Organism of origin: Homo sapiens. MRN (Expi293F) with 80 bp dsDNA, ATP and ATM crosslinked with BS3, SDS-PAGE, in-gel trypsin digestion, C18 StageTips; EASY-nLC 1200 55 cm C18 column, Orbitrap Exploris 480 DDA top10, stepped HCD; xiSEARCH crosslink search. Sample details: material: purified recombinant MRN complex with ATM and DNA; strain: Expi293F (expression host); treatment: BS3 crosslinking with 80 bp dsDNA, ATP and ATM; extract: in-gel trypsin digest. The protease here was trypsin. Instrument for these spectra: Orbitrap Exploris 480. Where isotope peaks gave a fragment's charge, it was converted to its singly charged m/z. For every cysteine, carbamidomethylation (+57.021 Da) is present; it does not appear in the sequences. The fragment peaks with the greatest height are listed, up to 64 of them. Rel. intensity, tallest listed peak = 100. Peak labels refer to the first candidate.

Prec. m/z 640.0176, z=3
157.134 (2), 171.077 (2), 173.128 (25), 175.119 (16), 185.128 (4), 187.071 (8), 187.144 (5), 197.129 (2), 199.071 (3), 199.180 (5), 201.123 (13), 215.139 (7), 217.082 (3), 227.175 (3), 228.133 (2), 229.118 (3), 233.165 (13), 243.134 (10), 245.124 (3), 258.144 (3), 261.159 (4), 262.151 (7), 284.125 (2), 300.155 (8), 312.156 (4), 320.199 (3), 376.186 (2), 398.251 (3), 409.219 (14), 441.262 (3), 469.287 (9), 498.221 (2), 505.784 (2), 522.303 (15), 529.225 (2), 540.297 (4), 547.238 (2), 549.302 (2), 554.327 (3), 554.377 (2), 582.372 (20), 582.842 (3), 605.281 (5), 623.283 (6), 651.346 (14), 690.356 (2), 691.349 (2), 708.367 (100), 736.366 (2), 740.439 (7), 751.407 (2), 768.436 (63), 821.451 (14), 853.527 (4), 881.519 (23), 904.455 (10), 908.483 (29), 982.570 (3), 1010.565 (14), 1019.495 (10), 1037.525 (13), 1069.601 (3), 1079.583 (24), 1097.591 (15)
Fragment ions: 175.12 (y1+ +R) | 262.15 (y2+ +S) | 409.22 (y3+ +F) | 522.30 (y4+ +L) | 651.35 (y5+ +E) | 708.37 (y6+ +G) | 821.45 (y7+ +I) | 908.48 (y8+ +S) | 1037.53 (y9+ +E) | 398.25 (b3+ +RLQ) | 469.29 (b4+ +A) | 582.37 (b5+ +I) | 320.20 (b6++ +G) | 768.44 (b7+ +E) | 881.52 (b8+ +L) | 441.26 (b8++) | 1010.57 (b9+ +E) | 505.78 (b9++) | 1097.59 (b10+ +S) | 549.30 (b10++) | 245.12 (y2-NH3+) | 690.36 (y6-H2O+) | 751.41 (b7-NH3+) | 1079.58 (b10-H2O+) | 540.30 (b10-H2O++) | 554.38 (a5+) | 740.44 (a7+) | 853.53 (a8+) | 982.57 (a9+) | 1069.60 (a10+) | 157.13 (int. AI-CO) | 173.13 (int. SI-CO) | 185.13 (int. AI) | 187.07 (int. GE) | 199.07 (int. ES-H2O) | 201.12 (int. SI) | 215.14 (int. EL-CO) | 217.08 (int. ES) | 233.17 (int. LF-CO) | 243.13 (int. EL) | 258.14 (int. SIG) | 261.16 (int. LF) | 300.16 (int. IGE)
Peptide matches: {"RLQAIGELESIGELFSR": "high"}
Chemical formula: C84H140N24O27; Theoretical neutral mass: 1917.0320 Da; Error: -0.5 ppm; Matched intensity: 88%; Bond coverage: 14 of 16; Species: Homo sapiens; Termini: one end was not made by the enzyme; Order not shown by the fragments: R1-Q3